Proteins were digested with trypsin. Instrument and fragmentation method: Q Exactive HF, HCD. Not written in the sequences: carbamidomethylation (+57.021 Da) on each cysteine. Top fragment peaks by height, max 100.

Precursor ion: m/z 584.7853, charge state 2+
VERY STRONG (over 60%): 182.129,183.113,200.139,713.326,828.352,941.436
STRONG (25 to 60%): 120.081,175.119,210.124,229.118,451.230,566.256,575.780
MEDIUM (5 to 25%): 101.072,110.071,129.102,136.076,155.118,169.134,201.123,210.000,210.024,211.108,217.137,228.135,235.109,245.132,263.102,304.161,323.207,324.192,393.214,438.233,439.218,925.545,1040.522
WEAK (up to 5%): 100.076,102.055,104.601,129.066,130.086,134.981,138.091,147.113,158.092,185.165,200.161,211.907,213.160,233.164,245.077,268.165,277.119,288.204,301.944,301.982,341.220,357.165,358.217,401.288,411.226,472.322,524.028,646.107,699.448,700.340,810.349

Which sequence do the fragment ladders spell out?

The 2+ precursor ion, m/z 584.7853, has neutral mass 1167.556 Da.

We read the y series from the C-terminus, starting from water plus a proton (19.018):
y1 175.119: +156.101 = R
y2 304.161: +129.042 = E
y3 451.230: +147.069 = F
y4 566.256: +115.026 = D
y5 713.326: +147.070 = F
y6 828.352: +115.026 = D
y7 941.436: +113.084 = L/I
Difference between MH+ and the last y ion: 227.13 = a gap (could be A + R, or L/I + N, or Q + V, in either order)

Here is the b series, read from the N-terminus and starting from a proton (1.007):
b2 228.135: +227.128 = a gap (could be A + R, or L/I + N, or Q + V, in either order)
b3 341.220: +113.085 = L/I

Putting the steps together: <227.128>LDFDFER. This is not a full sequence. Leu and Ile weigh the same, so both are written L.

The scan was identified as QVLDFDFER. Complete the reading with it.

QV weighs 227.127, for the gap of 227.128.
The peptide's calculated mass is 1167.556 Da.

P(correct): 0.99
Peaks accounted for:
- 941.436: y7
- 200.139: a2
- 713.326: y5
- 828.352: y6
- 451.230: y3
- 210.124: b2-H2O
- 575.780: precursor-H2O^2
- 566.256: y4
- 175.119: y1
- 229.118: int LD
- 120.081: immonium F
- 228.135: b2
- 201.123: int LD-CO
- 438.233: b4-H2O
- 439.218: b4-NH3
- 324.192: b3-NH3
- 211.108: b2-NH3
- 323.207: b3-H2O
- 304.161: y2
- 235.109: int DF-CO
- 101.072: a1
- 263.102: int DF
- 185.165: int VL-CO
- 810.349: y6-H2O
- 277.119: int FE
- 341.220: b3
- 102.055: immonium E
- 158.092: y1-NH3
- 213.160: int VL
- 357.165: y5^2